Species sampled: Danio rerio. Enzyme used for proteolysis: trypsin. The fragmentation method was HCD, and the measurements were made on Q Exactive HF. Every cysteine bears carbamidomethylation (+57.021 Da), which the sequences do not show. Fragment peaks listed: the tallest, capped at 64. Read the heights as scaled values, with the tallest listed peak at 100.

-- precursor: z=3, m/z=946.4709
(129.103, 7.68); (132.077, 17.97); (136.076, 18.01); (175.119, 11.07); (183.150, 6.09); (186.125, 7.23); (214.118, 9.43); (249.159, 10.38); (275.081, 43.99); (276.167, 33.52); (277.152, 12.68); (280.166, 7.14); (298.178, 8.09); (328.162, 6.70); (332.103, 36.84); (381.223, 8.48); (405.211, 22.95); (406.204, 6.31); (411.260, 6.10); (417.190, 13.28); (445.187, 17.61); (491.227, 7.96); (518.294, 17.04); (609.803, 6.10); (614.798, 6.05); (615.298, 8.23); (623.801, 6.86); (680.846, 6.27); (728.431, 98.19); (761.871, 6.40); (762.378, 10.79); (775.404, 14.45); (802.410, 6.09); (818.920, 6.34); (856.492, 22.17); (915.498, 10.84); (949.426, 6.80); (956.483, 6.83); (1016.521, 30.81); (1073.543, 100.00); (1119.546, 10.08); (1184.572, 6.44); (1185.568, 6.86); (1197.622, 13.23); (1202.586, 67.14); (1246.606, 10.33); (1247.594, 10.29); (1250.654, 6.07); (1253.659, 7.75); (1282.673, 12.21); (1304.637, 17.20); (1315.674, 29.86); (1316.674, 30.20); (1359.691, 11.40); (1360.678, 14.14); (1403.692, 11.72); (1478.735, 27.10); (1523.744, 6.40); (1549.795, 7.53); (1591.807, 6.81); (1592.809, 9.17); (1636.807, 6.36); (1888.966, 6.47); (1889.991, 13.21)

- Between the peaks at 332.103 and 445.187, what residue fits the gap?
  Delta = 113.084; match: leucine or isoleucine (L/I) (residue mass 113.084).

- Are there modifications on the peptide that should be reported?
  Yes. The peptide carries the following: oxidation on M7.

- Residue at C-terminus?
  Arginine, written R.

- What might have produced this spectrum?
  {"NCGIGAM(+15.99)TKPTVIYLEGCQPILETR": "99%"}

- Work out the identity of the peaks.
  175.12: y1
276.17: y2
405.21: y3
518.29: y4
728.43: y6
856.49: y7
1016.52: y8
1073.54: y9
1202.59: y10
1315.67: y11
1478.74: y12
1591.81: y13
1253.66: y22^2
275.08: b2
332.10: b3
445.19: b4
949.43: b9
623.80: b12^2
761.87: b14^2
1184.57: y10-H2O
1185.57: y10-NH3
614.80: b12-H2O^2
417.19: a4
280.17: internal PTV-H2O
298.18: internal PTV
411.26: internal PTVI
136.08: Y immonium
615.30: b12-H2O^2 iso1
762.38: b14^2 iso1
1316.67: y11 iso1
1592.81: y13 iso1
Looks chimeric with: NVNYVNAYAEFVEPHK (2+, m/z 947.46): b2 214.12, b3 328.16, y3 381.22, b4 491.23, y8 956.48, y9 1119.55, y11 1304.64, y12 1403.69